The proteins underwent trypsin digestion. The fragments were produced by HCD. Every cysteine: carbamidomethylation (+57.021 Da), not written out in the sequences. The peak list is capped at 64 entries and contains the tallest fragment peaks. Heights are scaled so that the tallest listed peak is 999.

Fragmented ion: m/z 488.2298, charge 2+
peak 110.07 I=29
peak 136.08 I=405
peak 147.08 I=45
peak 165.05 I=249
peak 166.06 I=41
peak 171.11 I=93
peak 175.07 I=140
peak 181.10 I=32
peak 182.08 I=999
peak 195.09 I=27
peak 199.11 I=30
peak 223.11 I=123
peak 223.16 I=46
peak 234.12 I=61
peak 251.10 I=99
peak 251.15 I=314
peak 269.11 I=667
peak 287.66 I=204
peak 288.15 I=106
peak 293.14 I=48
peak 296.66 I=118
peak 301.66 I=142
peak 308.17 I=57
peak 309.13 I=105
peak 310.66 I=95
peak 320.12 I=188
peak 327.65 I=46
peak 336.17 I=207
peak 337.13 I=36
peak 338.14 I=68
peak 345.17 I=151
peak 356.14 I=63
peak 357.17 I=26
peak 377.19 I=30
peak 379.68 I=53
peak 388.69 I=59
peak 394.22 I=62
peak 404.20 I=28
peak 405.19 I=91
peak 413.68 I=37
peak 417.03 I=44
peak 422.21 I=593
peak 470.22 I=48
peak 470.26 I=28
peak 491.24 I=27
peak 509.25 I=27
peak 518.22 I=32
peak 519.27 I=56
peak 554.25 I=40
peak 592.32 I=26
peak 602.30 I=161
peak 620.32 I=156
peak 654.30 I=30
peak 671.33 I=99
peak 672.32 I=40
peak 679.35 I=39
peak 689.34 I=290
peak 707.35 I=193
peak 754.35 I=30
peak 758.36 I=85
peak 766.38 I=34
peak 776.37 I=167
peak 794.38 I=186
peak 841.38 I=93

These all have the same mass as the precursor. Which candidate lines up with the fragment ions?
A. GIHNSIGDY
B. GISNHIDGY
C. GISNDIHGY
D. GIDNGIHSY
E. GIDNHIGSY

Candidate A: GIHNSIGDY. Series b and y, matched ions: 8 for A, 4 for B, 3 for C, 5 for D and 5 for E.

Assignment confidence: high
Identified fragments: y1 at 182.08; b4 at 422.21; imm(Y) at 136.08; b8 at 794.38; b8-18 at 776.37; b2 at 171.11; b4-17 at 405.19; a4 at 394.22; b8-18^2 at 388.69; b3 at 308.17; y5 at 554.25; b7 at 679.35; a8 at 766.38; imm(H) at 110.07; b4-18 at 404.20; b5-18 at 491.24; b5 at 509.25